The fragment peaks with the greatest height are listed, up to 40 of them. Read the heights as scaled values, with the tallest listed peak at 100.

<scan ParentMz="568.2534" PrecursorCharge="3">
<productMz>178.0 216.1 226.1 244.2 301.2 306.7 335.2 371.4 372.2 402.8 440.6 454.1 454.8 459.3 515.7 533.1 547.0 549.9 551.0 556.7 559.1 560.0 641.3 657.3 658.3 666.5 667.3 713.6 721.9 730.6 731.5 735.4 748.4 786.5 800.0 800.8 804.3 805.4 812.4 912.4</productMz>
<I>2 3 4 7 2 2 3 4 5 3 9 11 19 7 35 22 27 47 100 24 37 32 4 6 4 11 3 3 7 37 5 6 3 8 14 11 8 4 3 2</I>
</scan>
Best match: NEQEREIM(ox)ND(cam)HSK 55% or NEQEREIM(ox)NDH(cam)SK 15%
Measured neutral mass: 1701.738 Da
Assigned peaks, assuming the first:
y11^2: 730.6
y10^2: 666.5
y6: 804.3
y7^2: 459.3
b2: 244.2
b11^2: 735.4
b3: 372.2
b2-18: 226.1
y6 isotope: 805.4
y6^2: 402.8

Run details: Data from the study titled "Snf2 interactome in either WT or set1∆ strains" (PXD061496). Derived from Saccharomyces cerevisiae. The study asks whether the histone H3K4 methyltransferase complex SET1C/COMPASS interacts with and methylates the SWI/SNF remodeler subunit Snf2 in vivo. GFP-tagged Snf2 was affinity-purified with GFP nanobodies from wild-type and set1 deletion yeast strains (three biological replicates each, plus untagged controls), and co-purifying proteins and modifications were identified by LC-MS/MS. Sample conditions: material: Snf2-GFP affinity purification; extract: GFP nanobody pull-down, in-gel trypsin digest. Proteins were proteolysed with trypsin. MS used: Orbitrap Fusion. Fragments were measured at unit resolution, so match them within 0.5 m/z.